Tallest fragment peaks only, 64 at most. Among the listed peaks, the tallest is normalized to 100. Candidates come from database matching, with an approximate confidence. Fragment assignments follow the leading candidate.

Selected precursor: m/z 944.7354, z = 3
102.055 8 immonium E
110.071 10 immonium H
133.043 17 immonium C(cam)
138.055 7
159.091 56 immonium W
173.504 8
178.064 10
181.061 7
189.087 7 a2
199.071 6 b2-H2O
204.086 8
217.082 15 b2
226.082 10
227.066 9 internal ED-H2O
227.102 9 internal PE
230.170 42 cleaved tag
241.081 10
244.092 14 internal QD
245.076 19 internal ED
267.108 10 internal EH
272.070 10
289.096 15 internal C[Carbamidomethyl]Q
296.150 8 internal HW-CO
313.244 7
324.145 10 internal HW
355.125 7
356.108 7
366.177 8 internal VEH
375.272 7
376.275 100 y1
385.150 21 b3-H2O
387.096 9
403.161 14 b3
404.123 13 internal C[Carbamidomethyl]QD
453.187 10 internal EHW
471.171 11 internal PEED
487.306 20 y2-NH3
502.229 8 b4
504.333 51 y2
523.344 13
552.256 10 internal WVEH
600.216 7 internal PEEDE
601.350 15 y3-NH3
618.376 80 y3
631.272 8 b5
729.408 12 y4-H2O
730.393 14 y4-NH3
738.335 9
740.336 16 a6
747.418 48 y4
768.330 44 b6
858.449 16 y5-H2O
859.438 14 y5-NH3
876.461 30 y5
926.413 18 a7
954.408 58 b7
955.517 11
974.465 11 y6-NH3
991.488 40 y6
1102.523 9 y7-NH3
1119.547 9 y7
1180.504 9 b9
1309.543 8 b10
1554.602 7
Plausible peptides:
1. DTWVEHWPEEDEC[Carbamidomethyl]QDEENQK[TMT6plex], probability 99%
PTMs: carbamidomethylation on C13 and a TMT 6/10/11-plex tag on K20; Formula: C117[13C]4H171N30[15N]O46S; Calculated mass: 2831.1820 Da; Precursor error: +0.8 ppm; Matched intensity: 87%; Bonds covered: 15 of 19; Source protein: Complement C3 (C3, P01024); Location: 1625-1644; Taxon: Homo sapiens; Measured neutral mass: 2831.184 Da; Order not fixed by the main ion series: D1-T2, P8-E9, D11-C13

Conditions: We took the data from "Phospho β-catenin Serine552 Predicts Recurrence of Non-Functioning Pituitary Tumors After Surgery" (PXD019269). The material is from Homo sapiens. The proteins had been digested by trypsin. MS/MS on LTQ Orbitrap, fragmentation by HCD.